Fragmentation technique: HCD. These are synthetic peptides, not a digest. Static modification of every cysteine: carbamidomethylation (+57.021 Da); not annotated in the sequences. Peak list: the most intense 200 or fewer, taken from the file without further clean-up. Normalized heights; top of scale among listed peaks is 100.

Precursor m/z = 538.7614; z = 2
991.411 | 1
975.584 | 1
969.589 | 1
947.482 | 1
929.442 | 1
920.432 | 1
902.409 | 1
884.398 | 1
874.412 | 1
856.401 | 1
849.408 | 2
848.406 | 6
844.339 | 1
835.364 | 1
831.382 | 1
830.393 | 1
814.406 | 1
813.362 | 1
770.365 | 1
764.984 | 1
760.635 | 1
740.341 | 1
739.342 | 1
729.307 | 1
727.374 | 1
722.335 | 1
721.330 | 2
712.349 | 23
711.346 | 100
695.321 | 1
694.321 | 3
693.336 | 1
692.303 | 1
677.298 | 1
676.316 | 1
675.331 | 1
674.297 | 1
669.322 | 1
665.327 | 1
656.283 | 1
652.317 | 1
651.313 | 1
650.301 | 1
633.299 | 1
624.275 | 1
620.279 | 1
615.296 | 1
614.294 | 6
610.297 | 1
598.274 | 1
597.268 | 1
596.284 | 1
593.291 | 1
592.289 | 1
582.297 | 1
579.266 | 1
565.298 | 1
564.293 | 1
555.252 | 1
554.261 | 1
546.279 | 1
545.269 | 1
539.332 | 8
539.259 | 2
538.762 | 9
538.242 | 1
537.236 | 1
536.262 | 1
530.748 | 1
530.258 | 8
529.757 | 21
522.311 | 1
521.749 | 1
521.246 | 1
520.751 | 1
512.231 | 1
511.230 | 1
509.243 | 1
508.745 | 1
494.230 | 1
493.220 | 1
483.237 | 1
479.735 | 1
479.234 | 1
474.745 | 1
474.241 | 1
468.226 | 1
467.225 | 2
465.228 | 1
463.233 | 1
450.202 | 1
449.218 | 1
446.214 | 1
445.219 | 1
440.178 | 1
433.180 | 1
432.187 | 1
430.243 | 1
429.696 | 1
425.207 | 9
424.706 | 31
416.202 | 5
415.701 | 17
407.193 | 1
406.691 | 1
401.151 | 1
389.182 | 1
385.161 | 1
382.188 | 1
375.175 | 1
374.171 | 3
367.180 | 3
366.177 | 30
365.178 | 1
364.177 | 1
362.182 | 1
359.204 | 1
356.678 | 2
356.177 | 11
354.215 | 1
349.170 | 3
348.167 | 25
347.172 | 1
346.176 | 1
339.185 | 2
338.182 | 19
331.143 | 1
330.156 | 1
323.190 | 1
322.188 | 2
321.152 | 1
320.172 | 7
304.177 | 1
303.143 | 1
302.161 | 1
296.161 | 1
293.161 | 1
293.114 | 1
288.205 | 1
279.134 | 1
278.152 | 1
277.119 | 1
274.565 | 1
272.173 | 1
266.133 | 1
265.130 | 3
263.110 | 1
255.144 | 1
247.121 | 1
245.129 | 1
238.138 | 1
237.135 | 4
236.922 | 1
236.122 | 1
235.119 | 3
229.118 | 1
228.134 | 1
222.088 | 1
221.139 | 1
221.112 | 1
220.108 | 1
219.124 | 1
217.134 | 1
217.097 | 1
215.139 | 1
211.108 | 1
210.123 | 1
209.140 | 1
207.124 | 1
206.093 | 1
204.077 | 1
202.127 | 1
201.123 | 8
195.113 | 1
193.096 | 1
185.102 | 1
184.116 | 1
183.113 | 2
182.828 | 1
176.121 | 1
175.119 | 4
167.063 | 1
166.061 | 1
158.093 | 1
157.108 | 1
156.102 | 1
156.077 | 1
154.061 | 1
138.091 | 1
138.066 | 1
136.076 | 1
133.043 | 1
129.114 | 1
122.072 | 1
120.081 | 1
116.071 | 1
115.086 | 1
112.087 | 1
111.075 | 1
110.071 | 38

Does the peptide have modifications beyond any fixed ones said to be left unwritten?
No, none to report.

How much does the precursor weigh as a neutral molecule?
By the relation M = (m/z − 1.00728) × 2, M is 1075.508 Da.

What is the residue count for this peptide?
8 residues long.

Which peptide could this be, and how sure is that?
1. EVHPFEYR - 0.99

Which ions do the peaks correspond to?
110.071 = H immonium, 111.075 = H immonium M+1, 112.087 = R-NH3 immonium, 120.081 = F immonium, 129.114 = R immonium, 136.076 = Y immonium, 157.108 = y_1-H2O, 158.093 = y_1-NH3, 175.119 = y_1, 176.121 = y_1 M+1, 201.123 = a_2, 202.127 = a_2 M+1, 207.124 = internal-HP-CO, 209.140 = internal-VH-CO, 211.108 = b_2-H2O, 217.134 = internal-PF-CO, 229.118 = b_2, 235.119 = internal-HP, 236.122 = internal-HP M+1, 237.135 = internal-VH, 238.138 = internal-VH M+1, 245.129 = internal-PF, 277.119 = internal-FE, 293.114 = internal-EY, 320.172 = y_2-H2O, 321.152 = y_2-NH3, 338.182 = y_2, 339.185 = y_2 M+1, 347.172 = y_5-H2O 2+, 348.167 = b_3-H2O, 349.170 = b_3-H2O M+1, 356.177 = y_5 2+, 356.678 = y_5 2+ M+1, 366.177 = b_3, 367.180 = b_3 M+1, 374.171 = internal-PFE, 375.175 = internal-PFE M+1, 382.188 = internal-HPF, 415.701 = y_6-H2O 2+, 416.202 = y_6-H2O 2+ M+1, 424.706 = y_6 2+, 425.207 = y_6 2+ M+1, 440.178 = internal-FEY, 445.219 = b_4-H2O, 449.218 = y_3-H2O, 450.202 = y_3-NH3, 463.233 = b_4, 467.225 = y_3, 468.226 = y_3 M+1, 474.241 = y_7 2+, 474.745 = y_7 2+ M+1, 511.230 = internal-HPFE, 512.231 = internal-HPFE M+1, 529.757 = parent-H2O 2+, 530.258 = parent-H2O 2+ M+1, 537.236 = internal-PFEY, 538.242 = internal-PFEY M+1, 538.762 = parent 2+, 539.259 = parent 2+ M+1, 592.289 = b_5-H2O, 593.291 = b_5-H2O M+1, 596.284 = y_4-H2O, 597.268 = y_4-NH3, 598.274 = y_4-NH3 M+1, 610.297 = b_5, 614.294 = y_4, 615.296 = y_4 M+1, 693.336 = y_5-H2O, 694.321 = y_5-NH3, 695.321 = y_5-NH3 M+1, 711.346 = y_5, 712.349 = y_5 M+1, 721.330 = b_6-H2O, 722.335 = b_6-H2O M+1, 739.342 = b_6, 740.341 = b_6 M+1, 830.393 = y_6-H2O, 831.382 = y_6-NH3, 848.406 = y_6, 849.408 = y_6 M+1, 874.412 = a_7, 884.398 = b_7-H2O, 902.409 = b_7, 947.482 = y_7

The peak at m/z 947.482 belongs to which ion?
The signal at m/z 947.482 is annotated y_7: the last 7 residues (VHPFEYR), charge 1+.

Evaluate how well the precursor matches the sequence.
Against the calculated m/z of 538.7616, the error is -0.4 ppm.